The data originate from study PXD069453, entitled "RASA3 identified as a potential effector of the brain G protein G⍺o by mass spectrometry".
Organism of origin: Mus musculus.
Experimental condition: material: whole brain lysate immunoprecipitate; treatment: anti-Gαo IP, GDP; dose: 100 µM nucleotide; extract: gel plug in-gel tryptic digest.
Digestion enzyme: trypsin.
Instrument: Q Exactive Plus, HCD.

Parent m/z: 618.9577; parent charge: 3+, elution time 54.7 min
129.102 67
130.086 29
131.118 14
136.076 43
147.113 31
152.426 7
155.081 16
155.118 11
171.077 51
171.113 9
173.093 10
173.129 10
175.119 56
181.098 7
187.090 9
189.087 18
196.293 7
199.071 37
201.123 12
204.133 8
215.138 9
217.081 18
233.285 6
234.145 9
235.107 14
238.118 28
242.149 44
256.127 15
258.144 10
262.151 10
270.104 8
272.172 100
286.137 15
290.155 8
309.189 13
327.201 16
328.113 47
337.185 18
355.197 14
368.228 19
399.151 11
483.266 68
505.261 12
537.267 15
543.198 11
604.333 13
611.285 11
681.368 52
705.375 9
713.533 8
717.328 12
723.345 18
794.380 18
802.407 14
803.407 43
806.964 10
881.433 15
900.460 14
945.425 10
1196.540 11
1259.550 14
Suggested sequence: IQPGTVPGC[+57.0215]NNSM[+15.9949]PGGPR
Posterior probability: 0.90
Precursor error: +0.0 ppm; Share of listed intensity explained: 29%; Backbone bonds with an ion: 6 of 17; Protein match: Phospholipid phosphatase-related protein type 4 (Plppr4, Q7TME0); Residues: 506-523; Measured neutral mass: 1853.851 Da; Order taken from the database: I1-Q2, P3-C9, S12-M13, P14-G16
Annotated peaks:
mz,ion
175.119,y1
238.118,int PGT-H2O
242.149,b2
256.127,int PGT
258.144,int GTV
272.172,y2
355.197,int PGTV
483.266,y5
543.198,int PGC[+57.0215]NN
717.328,y7
945.425,y9